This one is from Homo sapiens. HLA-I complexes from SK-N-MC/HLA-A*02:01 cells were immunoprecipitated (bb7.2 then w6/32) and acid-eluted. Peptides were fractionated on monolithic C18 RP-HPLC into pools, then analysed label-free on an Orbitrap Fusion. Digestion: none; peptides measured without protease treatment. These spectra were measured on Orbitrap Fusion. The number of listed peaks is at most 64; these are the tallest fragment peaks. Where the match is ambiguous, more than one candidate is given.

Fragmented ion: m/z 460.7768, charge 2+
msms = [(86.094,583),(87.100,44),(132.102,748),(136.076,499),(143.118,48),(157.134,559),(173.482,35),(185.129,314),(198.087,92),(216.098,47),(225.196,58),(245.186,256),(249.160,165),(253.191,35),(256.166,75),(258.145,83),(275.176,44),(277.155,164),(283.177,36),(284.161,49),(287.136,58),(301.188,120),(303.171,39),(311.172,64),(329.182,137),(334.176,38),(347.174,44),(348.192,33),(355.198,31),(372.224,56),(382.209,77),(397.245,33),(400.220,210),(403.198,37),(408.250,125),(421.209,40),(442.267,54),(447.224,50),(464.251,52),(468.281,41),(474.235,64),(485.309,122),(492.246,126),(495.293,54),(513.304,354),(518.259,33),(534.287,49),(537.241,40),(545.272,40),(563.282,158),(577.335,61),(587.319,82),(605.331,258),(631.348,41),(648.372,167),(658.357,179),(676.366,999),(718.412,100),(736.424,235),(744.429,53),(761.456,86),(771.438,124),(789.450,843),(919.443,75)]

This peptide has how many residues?
Length: 9 residues.

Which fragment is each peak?
132.102 y1 +L, 245.186 y2 +L, 408.250 y3 +Y, 736.424 y7, 185.129 b2 +AI, 256.166 b3 +A, 400.220 b5 +SG, 513.304 b6 +I, 676.366 b7 +Y, 789.450 b8 +L, 718.412 y7-H2O, 382.209 b5-H2O, 495.293 b6-H2O, 658.357 b7-H2O, 771.438 b8-H2O, 157.134 a2, 372.224 a5, 485.309 a6, 648.372 a7, 761.456 a8, 198.087 ASG-H2O internal, 216.098 ASG internal, 249.160 IY-CO internal, 258.145 SGI internal, 277.155 IY internal, 329.182 IASG internal, 334.176 GIY internal, 421.209 SGIY internal, 136.076 imm(Y)

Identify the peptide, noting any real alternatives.
- AIASGIYLL (confident)

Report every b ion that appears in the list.
b2, b3, b5, b6, b7 and b8.